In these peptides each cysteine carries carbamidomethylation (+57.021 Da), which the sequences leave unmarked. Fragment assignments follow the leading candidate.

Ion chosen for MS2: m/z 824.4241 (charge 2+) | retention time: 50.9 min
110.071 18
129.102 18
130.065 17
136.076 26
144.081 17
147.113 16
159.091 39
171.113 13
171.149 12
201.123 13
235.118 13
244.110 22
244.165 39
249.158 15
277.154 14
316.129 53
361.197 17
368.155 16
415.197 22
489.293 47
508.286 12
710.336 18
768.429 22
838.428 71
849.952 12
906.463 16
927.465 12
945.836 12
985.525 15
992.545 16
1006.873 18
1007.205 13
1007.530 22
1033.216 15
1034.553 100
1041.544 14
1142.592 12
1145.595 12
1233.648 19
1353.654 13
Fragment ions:
  147.11 y(1)
  489.29 y(3)
  838.43 y(6)
  1034.55 y(8)
  1233.65 y(10)
  316.13 b(2)
  415.20 b(3)
  129.10 y(1)-H2O
  171.11 internal VA
  235.12 internal PH
  110.07 imm(H)
  159.09 imm(W)
Top hit: WEVAQPVPHDWRK
How sure: 0.99
Mods: none; Chemical formula: C77H110N22O19; Explained intensity: 48%; Bonds covered: 6 of 12; Organism: Homo sapiens; Neutral mass: 1646.834 Da

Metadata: The origin of the sample is Homo sapiens. Fragmentation type: HCD.